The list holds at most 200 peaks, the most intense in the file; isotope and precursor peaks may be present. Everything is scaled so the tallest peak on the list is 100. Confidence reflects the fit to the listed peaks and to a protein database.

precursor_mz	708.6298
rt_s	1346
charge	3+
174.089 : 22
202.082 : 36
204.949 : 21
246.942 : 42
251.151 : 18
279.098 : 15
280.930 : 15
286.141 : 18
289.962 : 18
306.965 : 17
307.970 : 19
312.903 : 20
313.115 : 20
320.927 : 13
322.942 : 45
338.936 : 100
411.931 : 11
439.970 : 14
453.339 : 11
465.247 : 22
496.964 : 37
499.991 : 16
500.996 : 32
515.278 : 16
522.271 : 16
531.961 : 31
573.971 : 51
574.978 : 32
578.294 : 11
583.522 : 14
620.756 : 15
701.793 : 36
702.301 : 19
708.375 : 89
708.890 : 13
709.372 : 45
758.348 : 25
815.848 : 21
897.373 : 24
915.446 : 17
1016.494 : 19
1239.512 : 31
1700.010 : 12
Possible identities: {"NSEYDLYDDDDKEGGNFK": "fairly confident"}
Chemical formula: C90H126N22O38
Theoretical neutral mass: 2122.8603 Da
Error: +3.4 ppm
Intensity explained: 20%
Precursor neutral mass: 2122.868 Da
Order taken from the database: N1-S2, D5-L6, D8-E13, G15-K18
Fragment matches:
y4	465.247
y5	522.271
y11	1239.512
y12++	701.793
y14++	815.848
y15++	897.373
b2	202.082
b3-H2O	313.115
a2	174.089

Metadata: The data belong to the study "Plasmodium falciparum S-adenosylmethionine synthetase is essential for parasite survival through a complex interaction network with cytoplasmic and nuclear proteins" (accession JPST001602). Sample details: organism: Plasmodium falciparum; strain: NF54; extract: streptavidin pull-down of biotinylated proteins; method: nanoLC-MS/MS Orbitrap Exploris 480 DDA positive mode. Proteolysis was carried out with trypsin. Acquired with HCD fragmentation.